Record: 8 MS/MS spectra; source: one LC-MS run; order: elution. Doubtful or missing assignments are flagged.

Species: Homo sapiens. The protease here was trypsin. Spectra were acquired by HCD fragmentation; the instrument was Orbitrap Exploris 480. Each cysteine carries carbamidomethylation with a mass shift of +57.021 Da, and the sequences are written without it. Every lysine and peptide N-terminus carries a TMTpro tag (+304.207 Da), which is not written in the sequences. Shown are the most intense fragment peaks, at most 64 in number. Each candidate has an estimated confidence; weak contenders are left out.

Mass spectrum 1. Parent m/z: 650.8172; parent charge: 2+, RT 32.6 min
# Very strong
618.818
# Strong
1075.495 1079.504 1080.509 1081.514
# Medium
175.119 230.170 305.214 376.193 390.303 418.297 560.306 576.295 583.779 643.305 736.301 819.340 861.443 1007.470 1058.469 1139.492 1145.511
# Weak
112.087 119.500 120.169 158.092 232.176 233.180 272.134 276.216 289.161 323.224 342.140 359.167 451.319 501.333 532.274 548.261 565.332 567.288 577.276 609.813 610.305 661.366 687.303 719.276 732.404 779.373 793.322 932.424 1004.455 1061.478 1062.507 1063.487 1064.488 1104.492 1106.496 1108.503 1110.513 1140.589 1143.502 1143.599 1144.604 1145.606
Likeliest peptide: LM(+15.99)CAESNR
Estimated probability: 90%
PTMs: oxidation on M2; Elemental formula: C45[13C]7H90N14[15N]2O18S2; Calculated monoisotopic mass: 1299.6236 Da; Share of listed intensity explained: 44%; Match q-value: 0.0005
Fragment assignments: 175.119 is y1 +R | 289.161 is y2 +N | 376.193 is y3 +S | 736.301 is y6 +CAE | 418.297 is b1 +L | 565.332 is b2 +M(+15.99) | 158.092 is y1-NH3 | 272.134 is y2-NH3 | 359.167 is y3-NH3 | 719.276 is y6-NH3 | 819.340 is y7-CH4SO | 501.333 is b2-CH4SO | 661.366 is b3-CH4SO | 732.404 is b4-CH4SO | 861.443 is b5-CH4SO | 1108.503 is b7-H2O | 390.303 is a1 | 618.818 is parent-CH4SO++ | 112.087 is imm R-NH3 | 305.214 is whole tag

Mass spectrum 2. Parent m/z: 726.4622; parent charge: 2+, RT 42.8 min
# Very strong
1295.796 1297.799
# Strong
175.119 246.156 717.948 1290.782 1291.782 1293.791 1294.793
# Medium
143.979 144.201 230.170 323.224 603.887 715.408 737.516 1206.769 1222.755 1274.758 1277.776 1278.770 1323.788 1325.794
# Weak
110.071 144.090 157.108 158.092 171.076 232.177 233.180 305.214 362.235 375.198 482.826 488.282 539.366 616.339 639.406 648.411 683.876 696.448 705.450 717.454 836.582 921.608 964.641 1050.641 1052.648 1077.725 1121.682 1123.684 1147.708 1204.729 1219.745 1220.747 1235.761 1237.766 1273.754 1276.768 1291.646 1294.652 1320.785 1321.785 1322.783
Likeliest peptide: KVQLEAR
Estimated probability: 99%
PTMs: only the fixed ones; Elemental formula: C52[13C]14H116N14[15N]4O17; Calculated monoisotopic mass: 1450.9117 Da; Share of listed intensity explained: 20%; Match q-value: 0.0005
Fragment assignments: 175.119 is y1 +R | 246.156 is y2 +A | 375.198 is y3 +E | 488.282 is y4 +L | 616.339 is y5 +Q | 715.408 is y6 +V | 737.516 is b1 +K | 836.582 is b2 +V | 964.641 is b3 +Q | 1077.725 is b4 +L | 539.366 is b4++ | 1206.769 is b5 +E | 603.887 is b5++ | 639.406 is b6++ +A | 157.108 is y1-H2O | 158.092 is y1-NH3 | 717.454 is parent-H2O++ | 717.948 is parent-NH3++ | 305.214 is whole tag

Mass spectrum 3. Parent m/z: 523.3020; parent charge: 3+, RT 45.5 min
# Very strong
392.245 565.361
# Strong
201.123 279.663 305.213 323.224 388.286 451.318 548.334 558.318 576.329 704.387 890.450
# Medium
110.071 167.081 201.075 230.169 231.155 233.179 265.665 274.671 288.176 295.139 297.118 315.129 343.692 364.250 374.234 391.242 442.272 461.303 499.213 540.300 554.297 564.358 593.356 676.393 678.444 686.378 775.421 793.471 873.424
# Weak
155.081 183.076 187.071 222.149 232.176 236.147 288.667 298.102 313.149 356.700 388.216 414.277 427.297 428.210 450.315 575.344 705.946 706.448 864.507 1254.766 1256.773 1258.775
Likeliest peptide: SPSQADINK
Estimated probability: 99%
PTMs: only the fixed ones; Elemental formula: C55[13C]14H116N14[15N]4O22; Calculated monoisotopic mass: 1566.8863 Da; Share of listed intensity explained: 68%; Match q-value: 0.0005
Fragment assignments: 451.318 is y1 +K | 565.361 is y2 +N | 678.444 is y3 +I | 793.471 is y4 +D | 864.507 is y5 +A | 540.300 is y7++ +SQ | 392.245 is b1 +S | 576.329 is b3 +PS | 704.387 is b4 +Q | 775.421 is b5 +A | 890.450 is b6 +D | 274.671 is y2-NH3++ | 558.318 is b3-H2O | 686.378 is b4-H2O | 873.424 is b6-NH3 | 364.250 is a1 | 461.303 is a2 | 548.334 is a3 | 676.393 is a4 | 187.071 is int AD | 295.139 is int PSQ-H2O | 313.149 is int PSQ | 315.129 is int QAD | 428.210 is int QADI | 499.213 is int PSQAD | 305.213 is whole tag

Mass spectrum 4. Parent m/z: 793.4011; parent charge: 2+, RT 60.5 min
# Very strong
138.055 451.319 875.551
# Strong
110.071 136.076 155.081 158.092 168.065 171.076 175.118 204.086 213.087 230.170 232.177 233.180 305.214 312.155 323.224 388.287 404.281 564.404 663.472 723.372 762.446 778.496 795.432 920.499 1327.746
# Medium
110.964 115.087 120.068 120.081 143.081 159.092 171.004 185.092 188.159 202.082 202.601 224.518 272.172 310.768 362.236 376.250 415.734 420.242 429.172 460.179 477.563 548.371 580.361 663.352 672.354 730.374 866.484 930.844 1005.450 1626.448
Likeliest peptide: not identified

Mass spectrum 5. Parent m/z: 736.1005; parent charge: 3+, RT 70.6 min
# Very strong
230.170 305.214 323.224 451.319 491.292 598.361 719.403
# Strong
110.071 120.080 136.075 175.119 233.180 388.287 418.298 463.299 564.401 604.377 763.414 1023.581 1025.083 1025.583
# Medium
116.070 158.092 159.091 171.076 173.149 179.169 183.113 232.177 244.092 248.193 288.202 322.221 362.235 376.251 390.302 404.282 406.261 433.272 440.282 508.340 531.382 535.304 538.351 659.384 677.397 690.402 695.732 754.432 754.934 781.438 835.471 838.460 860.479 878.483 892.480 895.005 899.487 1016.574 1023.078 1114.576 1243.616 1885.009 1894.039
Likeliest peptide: LLKEGFENESK
Estimated probability: 99%
PTMs: only the fixed ones; Elemental formula: C81[13C]21H167N17[15N]6O29; Calculated monoisotopic mass: 2205.2827 Da; Share of listed intensity explained: 22%; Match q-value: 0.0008
Fragment assignments: 451.319 is y1 +K | 538.351 is y2 +S | 781.438 is y4 +NE | 1114.576 is y7 +GFE | 1243.616 is y8 +E | 838.460 is y9++ +K | 895.005 is y10++ +L | 418.298 is b1 +L | 531.382 is b2 +L | 878.483 is b10++ | 390.302 is a1 | 120.080 is imm F | 305.214 is whole tag

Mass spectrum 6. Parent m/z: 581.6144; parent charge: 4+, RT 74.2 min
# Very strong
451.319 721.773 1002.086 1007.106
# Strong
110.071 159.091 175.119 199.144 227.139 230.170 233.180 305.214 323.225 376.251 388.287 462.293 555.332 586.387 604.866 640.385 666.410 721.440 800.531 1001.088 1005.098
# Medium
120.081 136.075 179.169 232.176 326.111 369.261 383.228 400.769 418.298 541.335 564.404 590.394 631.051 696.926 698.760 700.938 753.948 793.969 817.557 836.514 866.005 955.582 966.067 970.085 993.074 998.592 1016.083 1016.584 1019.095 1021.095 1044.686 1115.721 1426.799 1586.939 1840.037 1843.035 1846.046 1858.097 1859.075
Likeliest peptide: KGEWVALNPLRK
Estimated probability: 99%
PTMs: only the fixed ones; Elemental formula: C89[13C]21H182N22[15N]6O25; Calculated monoisotopic mass: 2322.4358 Da; Share of listed intensity explained: 27%; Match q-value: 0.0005
Fragment assignments: 451.319 is y1 +K | 817.557 is y4 +PLR | 1044.686 is y6 +LN | 1115.721 is y7 +A | 700.938 is y9++ +WV | 1586.939 is y11 +GE | 793.969 is y11++ | 369.261 is b1++ +K | 462.293 is b3++ +GE | 555.332 is b4++ +W | 604.866 is b5++ +V | 640.385 is b6++ +A | 696.926 is b7++ +L | 753.948 is b8++ +N | 590.394 is y2-NH3 | 800.531 is y4-NH3 | 400.769 is y4-NH3++ | 159.091 is imm W | 305.214 is whole tag

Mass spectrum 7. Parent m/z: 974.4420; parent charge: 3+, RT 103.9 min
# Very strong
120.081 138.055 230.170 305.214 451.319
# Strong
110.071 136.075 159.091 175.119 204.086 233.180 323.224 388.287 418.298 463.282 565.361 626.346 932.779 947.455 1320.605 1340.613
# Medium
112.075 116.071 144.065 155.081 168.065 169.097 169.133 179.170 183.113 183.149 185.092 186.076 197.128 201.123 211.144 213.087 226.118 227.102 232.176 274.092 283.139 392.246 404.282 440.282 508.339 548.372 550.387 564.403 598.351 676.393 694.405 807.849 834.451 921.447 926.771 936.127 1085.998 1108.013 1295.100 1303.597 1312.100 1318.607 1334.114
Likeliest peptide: none found

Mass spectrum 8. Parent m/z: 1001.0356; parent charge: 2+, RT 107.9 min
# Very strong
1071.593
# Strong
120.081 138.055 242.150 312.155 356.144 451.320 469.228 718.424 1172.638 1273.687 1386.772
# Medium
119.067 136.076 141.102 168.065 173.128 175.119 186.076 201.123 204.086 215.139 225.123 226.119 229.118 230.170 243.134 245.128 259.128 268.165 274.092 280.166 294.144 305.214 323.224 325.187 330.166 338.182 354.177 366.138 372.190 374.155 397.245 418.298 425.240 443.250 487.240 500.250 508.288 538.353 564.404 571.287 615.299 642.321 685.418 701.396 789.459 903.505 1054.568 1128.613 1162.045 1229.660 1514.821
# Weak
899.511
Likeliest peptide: no confident match